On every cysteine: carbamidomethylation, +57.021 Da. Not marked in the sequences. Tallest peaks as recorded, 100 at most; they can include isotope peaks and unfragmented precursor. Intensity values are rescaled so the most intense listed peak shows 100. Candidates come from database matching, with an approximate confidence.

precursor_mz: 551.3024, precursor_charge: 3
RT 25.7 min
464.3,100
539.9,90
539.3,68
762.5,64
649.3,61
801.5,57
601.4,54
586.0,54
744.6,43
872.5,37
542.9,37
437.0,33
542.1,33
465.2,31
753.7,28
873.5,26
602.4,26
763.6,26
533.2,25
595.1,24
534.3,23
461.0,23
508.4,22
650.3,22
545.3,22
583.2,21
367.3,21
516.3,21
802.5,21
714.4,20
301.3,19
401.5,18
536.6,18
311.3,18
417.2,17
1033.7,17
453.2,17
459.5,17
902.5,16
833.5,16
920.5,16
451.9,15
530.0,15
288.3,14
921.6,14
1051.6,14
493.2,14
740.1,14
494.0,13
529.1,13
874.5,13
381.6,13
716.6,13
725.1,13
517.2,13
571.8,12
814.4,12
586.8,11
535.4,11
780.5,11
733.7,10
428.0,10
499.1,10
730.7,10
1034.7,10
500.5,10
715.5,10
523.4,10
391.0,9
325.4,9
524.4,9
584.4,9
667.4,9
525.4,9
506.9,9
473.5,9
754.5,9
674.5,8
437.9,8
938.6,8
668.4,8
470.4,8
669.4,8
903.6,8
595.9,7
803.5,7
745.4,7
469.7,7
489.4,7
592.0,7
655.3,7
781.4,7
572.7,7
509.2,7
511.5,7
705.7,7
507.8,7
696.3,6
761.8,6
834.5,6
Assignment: EGGARPVIASIHPYGK (confidence 0.99)
PTMs: none
Formula: C74H118N22O21
Precursor error: +0.7 ppm
Explained intensity: 41%
Bonds covered: 9 of 15
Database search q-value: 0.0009
Termini: one end was not made by the enzyme
Residues the ladder does not order: E1-G2, G3-P6, Y14-K16
Fragment matches:
464.3,y4
649.3,b7-H2O
801.5,y7
601.4,y5
586.0,b12-H2O^2+
744.6,b15-H2O^2+
872.5,y8
542.9,y10^2+
437.0,y8^2+
465.2,y4 isotope
873.5,y8 isotope
602.4,y5 isotope
595.1,b12^2+
650.3,b7-H2O isotope
367.3,y3
802.5,y7 isotope
714.4,y6
453.2,b5-H2O
1051.6,b11
780.5,b8
733.7,y14^2+
715.5,y6 isotope
391.0,b8^2+
667.4,b7
938.6,b10
469.7,b10^2+
489.4,y14^3+
781.4,b8 isotope

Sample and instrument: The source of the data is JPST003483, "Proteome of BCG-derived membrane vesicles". The specimen is from Mycobacterium tuberculosis variant bovis BCG. The sample: strain: BCG; material: membrane vesicles; extract: SDS-PAGE in-gel tryptic digest. Digest: trypsin. Data were collected on LTQ Orbitrap Velos Pro. Fragment m/z values are accurate only to about 0.5.